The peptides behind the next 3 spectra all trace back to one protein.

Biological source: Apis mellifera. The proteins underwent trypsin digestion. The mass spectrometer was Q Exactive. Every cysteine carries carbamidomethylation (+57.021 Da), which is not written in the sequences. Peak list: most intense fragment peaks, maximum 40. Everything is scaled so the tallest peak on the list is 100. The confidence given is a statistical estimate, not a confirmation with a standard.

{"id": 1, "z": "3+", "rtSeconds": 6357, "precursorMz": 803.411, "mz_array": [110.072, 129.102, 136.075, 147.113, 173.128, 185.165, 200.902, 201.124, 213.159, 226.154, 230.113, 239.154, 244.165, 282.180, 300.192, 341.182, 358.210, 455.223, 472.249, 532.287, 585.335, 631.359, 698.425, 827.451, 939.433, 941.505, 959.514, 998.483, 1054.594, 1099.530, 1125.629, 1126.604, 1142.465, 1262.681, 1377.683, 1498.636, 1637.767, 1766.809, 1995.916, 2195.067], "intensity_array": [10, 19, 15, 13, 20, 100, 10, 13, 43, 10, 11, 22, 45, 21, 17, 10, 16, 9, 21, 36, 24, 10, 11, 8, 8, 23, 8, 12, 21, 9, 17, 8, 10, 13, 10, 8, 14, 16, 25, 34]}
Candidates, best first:
#1 IVSLTQEEMDHALNEILNNPK	almost certain
Marked peaks:
147.113: y1
244.165: y2
358.210: y3
472.249: y4
585.335: y5
698.425: y6
827.451: y7
941.505: y8
1054.594: y9
1125.629: y10
1262.681: y11
1637.767: y14
1766.809: y15
1995.916: y17
998.483: y17^2+
213.159: b2
300.192: b3
129.102: y1-18
226.154: y2-18
341.182: y3-17
455.223: y4-17
939.433: y16-17^2+
282.180: b3-18
185.165: a2
173.128: internal-SL-28
201.124: internal-SL
230.113: internal-TQ
110.072: imm H

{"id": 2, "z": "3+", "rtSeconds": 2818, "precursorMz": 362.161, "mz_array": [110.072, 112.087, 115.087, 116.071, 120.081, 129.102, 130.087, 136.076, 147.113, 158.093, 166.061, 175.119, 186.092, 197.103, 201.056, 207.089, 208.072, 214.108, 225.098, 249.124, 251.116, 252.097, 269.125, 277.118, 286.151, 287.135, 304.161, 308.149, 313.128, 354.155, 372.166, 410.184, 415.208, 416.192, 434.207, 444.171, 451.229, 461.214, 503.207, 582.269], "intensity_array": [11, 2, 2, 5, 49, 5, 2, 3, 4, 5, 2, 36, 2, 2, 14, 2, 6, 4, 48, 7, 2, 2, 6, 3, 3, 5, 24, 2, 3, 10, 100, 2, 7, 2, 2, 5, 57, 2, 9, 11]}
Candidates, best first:
#1 SHFMMFER	almost certain
Marked peaks:
175.119: y1
304.161: y2
451.229: y3
582.269: y4
225.098: b2
372.166: b3
503.207: b4
158.093: y1-17
286.151: y2-18
287.135: y2-17
434.207: y3-17
207.089: b2-18
354.155: b3-18
197.103: a2
249.124: internal-FE-28
277.118: internal-FE
110.072: imm H
112.087: imm R-17
120.081: imm F

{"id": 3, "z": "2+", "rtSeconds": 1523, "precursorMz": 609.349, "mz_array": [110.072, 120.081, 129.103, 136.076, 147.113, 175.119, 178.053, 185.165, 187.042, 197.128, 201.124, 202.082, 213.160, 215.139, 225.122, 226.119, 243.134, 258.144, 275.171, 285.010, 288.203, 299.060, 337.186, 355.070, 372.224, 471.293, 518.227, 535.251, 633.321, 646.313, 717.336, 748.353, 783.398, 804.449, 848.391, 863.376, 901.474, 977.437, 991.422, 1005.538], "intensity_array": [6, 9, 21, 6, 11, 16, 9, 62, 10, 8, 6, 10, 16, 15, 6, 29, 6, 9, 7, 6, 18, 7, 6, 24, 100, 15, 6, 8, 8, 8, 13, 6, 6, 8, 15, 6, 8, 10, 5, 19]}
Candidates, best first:
#1 LVNSSFVVPQK	almost certain
Marked peaks:
147.113: y1
275.171: y2
372.224: y3
471.293: y4
1005.538: y9
213.160: b2
129.103: y1-18
258.144: y2-17
185.165: a2
197.128: internal-VP
202.082: internal-NS
226.119: internal-PQ
120.081: imm F

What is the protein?
UDP-glucuronosyltransferase 1-1 isoform X1 (LOC107965199, A0A7M7ITZ0).

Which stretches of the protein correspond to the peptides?
SHFMMFER (31-38), IVSLTQEEMDHALNEILNNPK (406-426), LVNSSFVVPQK (507-517).

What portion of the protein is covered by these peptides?
Together they cover 40 out of 521 residues (8%).